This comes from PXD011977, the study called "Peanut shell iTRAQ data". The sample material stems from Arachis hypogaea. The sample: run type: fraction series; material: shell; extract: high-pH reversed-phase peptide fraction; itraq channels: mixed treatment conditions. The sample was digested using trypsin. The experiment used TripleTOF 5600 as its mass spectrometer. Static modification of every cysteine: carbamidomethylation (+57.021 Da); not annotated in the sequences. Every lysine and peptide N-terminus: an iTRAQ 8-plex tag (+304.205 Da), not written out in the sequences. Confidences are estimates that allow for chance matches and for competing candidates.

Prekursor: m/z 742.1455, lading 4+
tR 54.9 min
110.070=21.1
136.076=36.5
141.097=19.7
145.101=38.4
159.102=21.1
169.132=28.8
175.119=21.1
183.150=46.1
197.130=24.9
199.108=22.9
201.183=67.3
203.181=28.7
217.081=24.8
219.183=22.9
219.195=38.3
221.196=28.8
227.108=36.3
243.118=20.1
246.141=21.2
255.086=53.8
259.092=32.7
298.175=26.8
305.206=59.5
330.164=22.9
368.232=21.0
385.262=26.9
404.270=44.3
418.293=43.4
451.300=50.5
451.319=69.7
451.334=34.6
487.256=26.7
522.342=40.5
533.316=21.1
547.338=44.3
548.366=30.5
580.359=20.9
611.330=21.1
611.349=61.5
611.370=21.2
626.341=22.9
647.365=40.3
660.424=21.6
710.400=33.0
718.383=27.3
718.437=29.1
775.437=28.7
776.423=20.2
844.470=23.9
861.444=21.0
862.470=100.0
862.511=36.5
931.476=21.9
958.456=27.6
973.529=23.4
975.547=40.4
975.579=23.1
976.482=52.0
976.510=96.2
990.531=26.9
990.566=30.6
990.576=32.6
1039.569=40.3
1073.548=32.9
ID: VENAGSNPISEILLSFPENQAK
How sure: 90%
Next best: nothing close
PTMs: only the fixed ones
Precursor error: -16.5 ppm
Backbone bonds with an ion: 8 of 21
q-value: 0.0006
Residues whose order the peaks leave open: V1-E2, A4-G5, I9-F16, P17-A21
Labelled peaks: 451.319 (y1) | 990.566 (y6) | 533.316 (b2) | 647.365 (b3) | 775.437 (b5) | 862.470 (b6) | 976.510 (b7) | 1073.548 (b8) | 973.529 (y6-NH3)